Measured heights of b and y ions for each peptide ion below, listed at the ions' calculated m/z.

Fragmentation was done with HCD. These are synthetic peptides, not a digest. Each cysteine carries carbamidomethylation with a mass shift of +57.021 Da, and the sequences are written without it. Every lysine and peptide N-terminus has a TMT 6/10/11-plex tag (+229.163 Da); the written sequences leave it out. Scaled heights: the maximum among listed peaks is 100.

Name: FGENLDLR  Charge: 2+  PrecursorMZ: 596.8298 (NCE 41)
175.119 | 36.0 (y1)
288.203 | 100.0 (y2)
377.239 | 8.0 (b1)
403.230 | 2.0 (y3)
434.260 | 7.0 (b2)
563.303 | 14.0 (b3)
630.357 | 3.0 (y5)
677.346 | 22.0 (b4)
790.430 | 4.0 (b5)
816.421 | 4.0 (y7)
905.457 | 20.0 (b6)

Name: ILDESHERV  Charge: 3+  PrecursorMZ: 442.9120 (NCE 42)
118.086 | 2.0 (y1)
270.648 | 34.0 (y4(2+))
274.187 | 25.0 (y2)
314.164 | 7.0 (y5(2+))
343.254 | 100.0 (b1)
403.230 | 50.0 (y3)
456.338 | 40.0 (b2)
540.289 | 26.0 (y4)
571.365 | 97.0 (b3)
627.321 | 15.0 (y5)
700.408 | 13.0 (b4)
756.363 | 5.0 (y6)
787.440 | 3.0 (b5)
871.390 | 3.0 (y7)
984.474 | 2.0 (y8)

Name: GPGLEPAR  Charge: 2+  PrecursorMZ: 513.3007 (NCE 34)
175.119 | 70.0 (y1)
287.192 | 27.0 (b1)
343.209 | 100.0 (y3)
370.208 | 3.0 (y7(2+))
441.266 | 7.0 (b3)
472.251 | 2.0 (y4)
554.350 | 19.0 (b4)
585.336 | 1.0 (y5)
642.357 | 2.0 (y6)
683.393 | 63.0 (b5)
739.410 | 11.0 (y7)
780.445 | 2.0 (b6)
851.482 | 12.0 (b7)

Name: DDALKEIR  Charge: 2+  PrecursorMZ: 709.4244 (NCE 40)
175.119 | 88.0 (y1)
288.203 | 100.0 (y2)
345.197 | 35.0 (b1)
417.246 | 7.0 (y3)
444.297 | 2.0 (y5(2+))
460.224 | 80.0 (b2)
479.816 | 43.0 (y6(2+))
501.305 | 13.0 (b5(2+))
531.261 | 31.0 (b3)
537.329 | 36.0 (y7(2+))
565.827 | 29.0 (b6(2+))
622.369 | 16.0 (b7(2+))
644.345 | 21.0 (b4)
774.503 | 7.0 (y4)
887.588 | 9.0 (y5)
958.625 | 58.0 (y6)
1001.603 | 16.0 (b5)
1073.652 | 36.0 (y7)
1130.646 | 24.0 (b6)

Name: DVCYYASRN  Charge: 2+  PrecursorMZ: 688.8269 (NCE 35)
133.061 | 12.0 (y1)
289.162 | 7.0 (y2)
345.197 | 100.0 (b1)
376.194 | 10.0 (y3)
444.266 | 28.0 (b2)
447.231 | 12.0 (y4)
604.296 | 66.0 (b3)
610.294 | 17.0 (y5)
622.800 | 43.0 (b8(2+))
767.360 | 85.0 (b4)
773.358 | 15.0 (y6)
930.423 | 50.0 (b5)
933.388 | 27.0 (y7)
1001.460 | 26.0 (b6)
1032.457 | 61.0 (y8)
1088.492 | 11.0 (b7)

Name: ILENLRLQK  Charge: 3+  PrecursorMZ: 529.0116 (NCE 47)
343.254 | 100.0 (b1)
376.276 | 80.0 (y1)
387.263 | 4.0 (y4(2+))
443.805 | 4.0 (y5(2+))
456.338 | 67.0 (b2)
484.808 | 13.0 (b6(2+))
500.827 | 13.0 (y6(2+))
504.334 | 56.0 (y2)
541.350 | 2.0 (b7(2+))
565.348 | 6.0 (y7(2+))
585.381 | 74.0 (b3)
617.418 | 43.0 (y3)
621.890 | 12.0 (y8(2+))
699.424 | 62.0 (b4)
812.508 | 16.0 (b5)
1129.689 | 2.0 (y7)
1242.773 | 3.0 (y8)